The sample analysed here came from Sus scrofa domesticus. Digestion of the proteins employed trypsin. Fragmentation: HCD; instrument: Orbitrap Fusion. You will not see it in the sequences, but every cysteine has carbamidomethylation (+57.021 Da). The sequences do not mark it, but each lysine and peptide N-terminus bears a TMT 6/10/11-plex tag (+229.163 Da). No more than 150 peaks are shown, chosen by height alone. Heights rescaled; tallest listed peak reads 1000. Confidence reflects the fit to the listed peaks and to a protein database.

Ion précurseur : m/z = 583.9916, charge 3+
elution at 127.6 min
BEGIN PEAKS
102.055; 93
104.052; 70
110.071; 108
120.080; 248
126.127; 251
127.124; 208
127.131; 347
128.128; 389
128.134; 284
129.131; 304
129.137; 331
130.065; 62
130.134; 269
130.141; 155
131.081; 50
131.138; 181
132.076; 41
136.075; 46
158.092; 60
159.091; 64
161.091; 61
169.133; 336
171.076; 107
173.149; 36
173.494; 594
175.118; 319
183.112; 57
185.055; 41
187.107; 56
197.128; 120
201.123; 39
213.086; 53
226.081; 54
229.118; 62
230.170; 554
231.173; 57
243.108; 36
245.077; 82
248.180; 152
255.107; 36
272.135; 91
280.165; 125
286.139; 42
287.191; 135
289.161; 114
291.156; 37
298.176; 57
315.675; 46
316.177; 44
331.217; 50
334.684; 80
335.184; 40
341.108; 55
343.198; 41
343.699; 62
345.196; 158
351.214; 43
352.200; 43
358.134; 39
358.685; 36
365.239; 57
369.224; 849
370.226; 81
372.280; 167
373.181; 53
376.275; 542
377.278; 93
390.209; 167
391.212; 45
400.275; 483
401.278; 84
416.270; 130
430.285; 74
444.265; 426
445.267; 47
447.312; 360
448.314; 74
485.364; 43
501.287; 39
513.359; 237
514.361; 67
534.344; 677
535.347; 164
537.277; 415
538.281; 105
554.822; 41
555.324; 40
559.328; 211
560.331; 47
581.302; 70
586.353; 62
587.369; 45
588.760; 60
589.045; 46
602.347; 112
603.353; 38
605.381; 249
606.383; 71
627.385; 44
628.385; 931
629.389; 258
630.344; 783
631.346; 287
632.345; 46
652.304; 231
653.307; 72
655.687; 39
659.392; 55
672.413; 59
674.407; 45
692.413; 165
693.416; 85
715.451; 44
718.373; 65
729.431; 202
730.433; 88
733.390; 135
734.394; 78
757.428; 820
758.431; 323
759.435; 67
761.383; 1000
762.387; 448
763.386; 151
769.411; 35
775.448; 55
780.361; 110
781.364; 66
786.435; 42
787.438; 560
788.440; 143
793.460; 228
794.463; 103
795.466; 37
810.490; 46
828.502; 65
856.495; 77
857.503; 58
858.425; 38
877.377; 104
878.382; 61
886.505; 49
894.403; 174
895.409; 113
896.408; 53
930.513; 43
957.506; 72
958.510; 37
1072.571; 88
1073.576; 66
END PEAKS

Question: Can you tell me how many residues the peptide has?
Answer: Its length is 12 residues.

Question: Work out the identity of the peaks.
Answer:
376.275 y1 +K
447.312 y2 +A
534.344 y3 +S
605.381 y4 +A
692.413 y5 +S
793.460 y6 +T
345.196 b1 +D
444.265 b2 +V
630.344 b3 +W
761.383 b4 +M
957.506 b6 +PV
430.285 y2-NH3
587.369 y4-H2O
674.407 y5-H2O
775.448 y6-H2O
416.270 a2
602.347 a3
733.390 a4
280.165 internal PVT-H2O
298.176 internal PVT
104.052 imm M
159.091 imm W
230.170 intact tag
126.127 tag reporter
127.124 tag reporter
127.131 tag reporter
128.128 tag reporter
128.134 tag reporter
129.131 tag reporter
129.137 tag reporter
130.134 tag reporter
130.141 tag reporter
131.138 tag reporter
231.173 intact tag iso1
377.278 y1 iso1
445.267 b2 iso1
448.314 y2 iso1
535.347 y3 iso1
603.353 a3 iso1
606.383 y4 iso1
631.346 b3 iso1
632.345 b3 iso2
693.416 y5 iso1
734.394 a4 iso1
762.387 b4 iso1
763.386 b4 iso2
794.463 y6 iso1
795.466 y6 iso2
958.510 b6 iso1

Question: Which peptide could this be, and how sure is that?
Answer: DVWMPVTSASAK
Match probability: 0.99
Another precursor seems to contribute: GLIDEVNQDFTNR, 3+, precursor 583.97. Ions: y1 175.118, y2 289.161, y3 390.209, b2 400.275, b3 513.359, y4 537.277, b4 628.385, y5 652.304, b5 757.428, y6 780.361, b6 856.495, y7 894.403